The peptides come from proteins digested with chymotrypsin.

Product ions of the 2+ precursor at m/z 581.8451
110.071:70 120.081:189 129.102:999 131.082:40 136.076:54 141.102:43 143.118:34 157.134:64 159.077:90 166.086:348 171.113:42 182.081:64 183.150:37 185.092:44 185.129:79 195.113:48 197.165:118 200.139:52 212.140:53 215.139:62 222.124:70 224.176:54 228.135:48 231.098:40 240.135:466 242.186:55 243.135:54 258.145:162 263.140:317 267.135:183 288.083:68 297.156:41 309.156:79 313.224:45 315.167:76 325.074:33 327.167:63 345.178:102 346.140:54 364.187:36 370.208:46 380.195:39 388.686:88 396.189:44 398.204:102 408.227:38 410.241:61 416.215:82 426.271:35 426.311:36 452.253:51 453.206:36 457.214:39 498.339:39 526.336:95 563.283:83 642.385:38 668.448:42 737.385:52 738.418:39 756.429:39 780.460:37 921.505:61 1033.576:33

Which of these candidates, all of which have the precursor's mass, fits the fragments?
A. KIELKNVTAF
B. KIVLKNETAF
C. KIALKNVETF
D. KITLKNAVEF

KIALKNVETF, candidate C.

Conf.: firm
Labelled peaks: y1 (166.086), y2 (267.135), y6 (737.385), y8 (921.505), b2 (242.186), b3 (313.224), b4 (426.311), b6 (668.448), y8-H2O++ (452.253), b2-H2O (224.176), immonium F (120.081)